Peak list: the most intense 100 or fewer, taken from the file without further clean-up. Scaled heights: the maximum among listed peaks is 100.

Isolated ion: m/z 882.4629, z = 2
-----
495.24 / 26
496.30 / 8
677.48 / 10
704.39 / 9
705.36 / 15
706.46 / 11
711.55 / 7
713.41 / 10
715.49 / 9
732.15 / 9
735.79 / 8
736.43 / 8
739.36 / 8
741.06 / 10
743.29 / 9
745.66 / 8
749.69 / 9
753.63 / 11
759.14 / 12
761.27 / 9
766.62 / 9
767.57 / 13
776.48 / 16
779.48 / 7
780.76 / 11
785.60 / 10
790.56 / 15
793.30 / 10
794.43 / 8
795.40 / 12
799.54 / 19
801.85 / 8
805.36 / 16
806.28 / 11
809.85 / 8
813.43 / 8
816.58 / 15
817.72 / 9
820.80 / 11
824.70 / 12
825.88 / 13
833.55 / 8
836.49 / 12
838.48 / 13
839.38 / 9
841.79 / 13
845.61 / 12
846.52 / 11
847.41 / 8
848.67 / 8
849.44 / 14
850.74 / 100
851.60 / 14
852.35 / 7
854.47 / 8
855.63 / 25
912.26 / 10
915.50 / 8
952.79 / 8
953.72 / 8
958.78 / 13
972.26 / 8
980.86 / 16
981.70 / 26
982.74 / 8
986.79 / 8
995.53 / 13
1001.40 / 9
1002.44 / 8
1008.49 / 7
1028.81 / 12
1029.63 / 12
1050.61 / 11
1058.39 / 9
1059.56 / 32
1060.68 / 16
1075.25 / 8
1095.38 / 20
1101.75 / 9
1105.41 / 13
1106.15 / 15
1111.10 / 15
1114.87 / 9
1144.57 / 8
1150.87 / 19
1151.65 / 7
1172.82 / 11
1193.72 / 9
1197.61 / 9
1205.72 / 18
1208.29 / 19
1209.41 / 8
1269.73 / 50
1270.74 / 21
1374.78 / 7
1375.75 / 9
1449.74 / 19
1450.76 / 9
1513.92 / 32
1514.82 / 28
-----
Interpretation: HIDEPLPILM[+15.9949]EAIEK
Confidence: 90%
Modified residues: oxidation on M10
Precursor error: -3.6 ppm
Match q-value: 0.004
Observed mass: 1762.911 Da
Residues whose order the peaks leave open: H1-I2, D3-E4, P5-L6, P7-I8, M10-A12, I13-K15
Peak labels:
b4	495.24
b4 13C	496.30
b6	705.36
y6	736.43
y7	849.44
b8	915.50
y9	1059.56
y9 13C	1060.68
y11	1269.73
y11 13C	1270.74
b12	1375.75
y13	1513.92
y13 13C	1514.82

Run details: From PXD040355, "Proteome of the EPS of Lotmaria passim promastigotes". Sample details: organism: Lotmaria passim; material: extracellular polymeric substances with extracellular vesicles from promastigotes; time: late-log phase; extract: 100,000 x g ultracentrifugation pellet, in-gel trypsin digest. The proteins were cleaved with trypsin. MS/MS on LTQ Orbitrap Velos, fragmentation by CID. The fragment scans are low resolution (about ±0.5 m/z).